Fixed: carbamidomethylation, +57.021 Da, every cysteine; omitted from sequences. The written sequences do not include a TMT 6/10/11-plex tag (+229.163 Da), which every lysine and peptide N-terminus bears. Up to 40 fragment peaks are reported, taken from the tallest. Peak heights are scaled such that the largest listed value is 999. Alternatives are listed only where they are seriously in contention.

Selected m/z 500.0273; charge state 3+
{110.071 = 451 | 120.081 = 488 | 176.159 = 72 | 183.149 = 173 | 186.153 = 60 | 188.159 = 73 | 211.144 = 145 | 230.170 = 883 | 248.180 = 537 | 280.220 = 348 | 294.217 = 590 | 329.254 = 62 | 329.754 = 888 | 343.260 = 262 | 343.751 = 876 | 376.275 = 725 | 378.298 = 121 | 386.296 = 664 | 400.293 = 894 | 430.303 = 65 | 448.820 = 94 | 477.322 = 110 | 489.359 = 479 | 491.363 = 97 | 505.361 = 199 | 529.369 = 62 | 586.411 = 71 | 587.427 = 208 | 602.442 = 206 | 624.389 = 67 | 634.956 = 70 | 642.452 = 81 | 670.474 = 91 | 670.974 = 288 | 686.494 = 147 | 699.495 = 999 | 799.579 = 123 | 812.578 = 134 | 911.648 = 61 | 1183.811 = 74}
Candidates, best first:
1. KVLPLLK, probability 99%
Modified residues: only the fixed ones; Mass error: -1.7 ppm; Backbone bonds with an ion: 6 of 6; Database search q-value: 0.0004
Annotation:
{110.071 = 451 unknown | 120.081 = 488 unknown | 176.159 = 72 unknown | 183.149 = 173 internal LP-CO | 186.153 = 60 unknown | 188.159 = 73 unknown | 211.144 = 145 internal LP | 230.170 = 883 cleaved tag | 248.180 = 537 unknown | 280.220 = 348 unknown | 294.217 = 590 b1++ | 329.254 = 62 unknown | 329.754 = 888 unknown | 343.260 = 262 unknown | 343.751 = 876 b2++ | 376.275 = 725 y1 | 378.298 = 121 unknown | 386.296 = 664 unknown | 400.293 = 894 b3++ | 430.303 = 65 unknown | 448.820 = 94 b4++ | 477.322 = 110 unknown | 489.359 = 479 y2 | 491.363 = 97 unknown | 505.361 = 199 b5++ | 529.369 = 62 unknown | 586.411 = 71 unknown | 587.427 = 208 b1 | 602.442 = 206 y3 | 624.389 = 67 unknown | 634.956 = 70 unknown | 642.452 = 81 unknown | 670.474 = 91 unknown | 670.974 = 288 unknown | 686.494 = 147 b2 | 699.495 = 999 y4 | 799.579 = 123 b3 | 812.578 = 134 y5 | 911.648 = 61 y6 | 1183.811 = 74 unknown}

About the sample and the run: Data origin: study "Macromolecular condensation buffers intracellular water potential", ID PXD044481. Sampled organism(s): Mus musculus. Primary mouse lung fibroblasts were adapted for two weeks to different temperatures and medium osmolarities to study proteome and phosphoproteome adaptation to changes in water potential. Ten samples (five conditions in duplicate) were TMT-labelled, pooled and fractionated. Recorded for this sample: material: primary lung fibroblasts; tmt channels: control, hypoosmotic, hyperosmotic, low temperature, high temperature (duplicates) mixed in one run. Protein digestion was performed with trypsin. For these measurements the instrument was Q Exactive and fragmentation was done by HCD.